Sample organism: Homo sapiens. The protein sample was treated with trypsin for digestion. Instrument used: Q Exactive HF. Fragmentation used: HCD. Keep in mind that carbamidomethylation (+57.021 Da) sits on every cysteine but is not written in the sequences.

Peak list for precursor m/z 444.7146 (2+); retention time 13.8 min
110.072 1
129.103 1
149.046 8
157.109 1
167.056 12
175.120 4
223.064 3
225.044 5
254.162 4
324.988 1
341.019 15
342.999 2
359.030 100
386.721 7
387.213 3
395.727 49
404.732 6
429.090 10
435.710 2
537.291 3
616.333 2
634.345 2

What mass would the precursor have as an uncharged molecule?
First m/z − 1.00728, then × 2: 887.415 Da.

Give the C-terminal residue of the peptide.
Arginine [R].

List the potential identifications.
RPGS[Phospho]VHR (confidence 99%)

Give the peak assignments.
{"y1": 175.120, "b2": 254.162, "y1-H2O": 157.109, "y5-H3PO4": 537.291, "y6-H3PO4": 634.345, "b6-H3PO4": 616.333, "prec-H3PO4²⁺": 395.727, "prec-H2O²⁺": 435.710, "H immonium": 110.072}

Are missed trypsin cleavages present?
Missed sites: 0.

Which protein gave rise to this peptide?
Muscarinic acetylcholine receptor M1 (CHRM1, P11229), residues 448 to 454.

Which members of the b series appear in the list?
b2.